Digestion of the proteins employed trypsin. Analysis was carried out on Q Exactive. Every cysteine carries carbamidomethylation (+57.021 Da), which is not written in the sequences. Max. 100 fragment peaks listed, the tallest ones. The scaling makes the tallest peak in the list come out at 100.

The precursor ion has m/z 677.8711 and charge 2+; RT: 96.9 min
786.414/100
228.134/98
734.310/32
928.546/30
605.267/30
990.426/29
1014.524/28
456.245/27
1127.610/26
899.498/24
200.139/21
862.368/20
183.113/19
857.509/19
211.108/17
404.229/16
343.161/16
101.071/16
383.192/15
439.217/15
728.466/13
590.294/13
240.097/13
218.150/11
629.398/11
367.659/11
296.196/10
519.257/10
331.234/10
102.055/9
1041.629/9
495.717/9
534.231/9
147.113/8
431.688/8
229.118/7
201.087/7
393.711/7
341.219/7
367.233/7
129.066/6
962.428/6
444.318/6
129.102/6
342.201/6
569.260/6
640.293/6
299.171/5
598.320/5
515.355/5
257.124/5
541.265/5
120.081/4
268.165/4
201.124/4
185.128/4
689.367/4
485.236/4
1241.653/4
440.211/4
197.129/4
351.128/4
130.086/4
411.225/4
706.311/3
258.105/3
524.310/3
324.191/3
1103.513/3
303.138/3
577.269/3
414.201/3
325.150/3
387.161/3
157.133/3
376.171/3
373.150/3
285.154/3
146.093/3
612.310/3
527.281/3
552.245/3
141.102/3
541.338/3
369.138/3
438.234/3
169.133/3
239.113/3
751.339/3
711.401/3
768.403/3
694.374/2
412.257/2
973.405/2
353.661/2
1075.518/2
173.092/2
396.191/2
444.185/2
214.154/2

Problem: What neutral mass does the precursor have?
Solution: Multiplying (m/z − 1.00728) by 2 gives a neutral mass of 1353.728 Da.

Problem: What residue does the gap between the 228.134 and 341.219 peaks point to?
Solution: Peak-to-peak difference 113.085; matches leucine or isoleucine (L/I), residue mass 113.084.

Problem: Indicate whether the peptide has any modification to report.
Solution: No, there is none to report.

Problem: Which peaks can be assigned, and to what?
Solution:
786.414  y7
228.134  b2
1014.524  y9
456.245  b4
1127.610  y10
899.498  y8
200.139  a2
211.108  b2-NH3
404.229  y3
343.161  internal-NLD
383.192  internal-PVAD
439.217  b4-NH3
590.294  y5
218.150  y2
519.257  y4
147.113  y1
229.118  internal-LD
393.711  y7++
341.219  b3
129.102  y1-H2O
342.201  internal-LDL
268.165  internal-PVA
201.124  y2-NH3
689.367  y6
1241.653  y11
197.129  internal-PV
130.086  y1-NH3
324.191  b3-NH3
373.150  internal-ADW
438.234  b4-H2O
169.133  internal-PV-CO
768.403  y7-H2O
444.185  internal-ADWA

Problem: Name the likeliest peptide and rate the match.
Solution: {"LNLDLPVADWAK": "99%"}

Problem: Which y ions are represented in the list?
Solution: y1, y2, y3, y4, y5, y6, y7, y8, y9, y10 and y11.

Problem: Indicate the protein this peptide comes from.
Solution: Protein translocase subunit SecA (secA, A0A3G8M881, Methylocystis rosea), residues 731 to 742.